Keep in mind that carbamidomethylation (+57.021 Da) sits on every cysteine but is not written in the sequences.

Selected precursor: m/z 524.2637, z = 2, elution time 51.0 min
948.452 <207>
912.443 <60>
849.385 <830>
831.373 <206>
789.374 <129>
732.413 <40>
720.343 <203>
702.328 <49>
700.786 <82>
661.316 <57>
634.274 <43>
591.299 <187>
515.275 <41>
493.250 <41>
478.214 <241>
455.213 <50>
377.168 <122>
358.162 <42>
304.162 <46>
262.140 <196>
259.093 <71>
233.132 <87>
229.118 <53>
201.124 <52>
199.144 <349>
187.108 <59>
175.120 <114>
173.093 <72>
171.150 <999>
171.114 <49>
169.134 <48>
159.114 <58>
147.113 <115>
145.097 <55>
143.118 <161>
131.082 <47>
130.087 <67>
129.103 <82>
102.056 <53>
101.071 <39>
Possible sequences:
* VVEELTDDK (0.99)
Monoisotopic mass: 1046.5132 Da | Intensity explained: 75% | Backbone bonds with an ion: 8 of 8 | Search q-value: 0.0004 | Source protein: Guanosine-3',5'-bis(diphosphate) 3'-pyrophosphohydrolase MESH1 (HDDC3, A0A8V0X4C9) | Organism: Gallus gallus | Observed mass: 1046.513 Da | Order not fixed by the main ion series: none
Labelled peaks:
| m/z | ion |
|---|---|
| 147.113 | y1 |
| 262.140 | y2 |
| 377.168 | y3 |
| 478.214 | y4 |
| 591.299 | y5 |
| 720.343 | y6 |
| 849.385 | y7 |
| 948.452 | y8 |
| 199.144 | b2 |
| 129.103 | y1-H2O |
| 130.087 | y1-NH3 |
| 702.328 | y6-H2O |
| 831.373 | y7-H2O |
| 171.150 | a2 |
| 201.124 | internal VE-CO |
| 229.118 | internal VE |
| 259.093 | internal EE |
| 358.162 | internal VEE |
| 102.056 | imm. E |

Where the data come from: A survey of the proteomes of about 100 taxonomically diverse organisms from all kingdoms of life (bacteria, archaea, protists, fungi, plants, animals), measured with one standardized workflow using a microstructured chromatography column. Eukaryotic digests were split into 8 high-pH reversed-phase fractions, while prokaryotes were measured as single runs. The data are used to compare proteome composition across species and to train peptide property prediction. Sample details: organism: Gallus gallus; fraction: high-pH fraction 7. The peptides come from proteins digested with trypsin. Note that the data were acquired on Q Exactive with HCD fragmentation.